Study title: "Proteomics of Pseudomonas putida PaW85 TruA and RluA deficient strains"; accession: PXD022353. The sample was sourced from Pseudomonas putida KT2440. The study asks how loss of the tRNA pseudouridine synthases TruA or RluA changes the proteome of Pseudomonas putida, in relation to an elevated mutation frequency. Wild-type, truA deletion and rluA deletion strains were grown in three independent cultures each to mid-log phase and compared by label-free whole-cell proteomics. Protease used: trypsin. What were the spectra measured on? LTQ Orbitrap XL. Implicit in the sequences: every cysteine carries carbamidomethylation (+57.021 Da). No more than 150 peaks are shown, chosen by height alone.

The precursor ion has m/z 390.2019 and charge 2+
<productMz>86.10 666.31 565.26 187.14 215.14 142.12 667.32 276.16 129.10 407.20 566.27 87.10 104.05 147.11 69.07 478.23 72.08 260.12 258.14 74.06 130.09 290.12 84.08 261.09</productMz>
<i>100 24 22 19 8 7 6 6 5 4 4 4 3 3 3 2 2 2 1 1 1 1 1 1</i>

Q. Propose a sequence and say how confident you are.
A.
#1 ITSAMEK - near certain, 99%

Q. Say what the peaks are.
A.
y1	147.11
y2	276.16
y3	407.20
y4	478.23
y5	565.26
y6	666.31
b2	215.14
y1-18	129.10
y1-17	130.09
y2-18	258.14
a2	187.14
int. TSA	260.12
int. ME	261.09
int. SAM	290.12
imm T	74.06
imm K-17	84.08
imm L/I	86.10
imm M	104.05
imm L/I isotope	87.10
y5 isotope	566.27
y6 isotope	667.32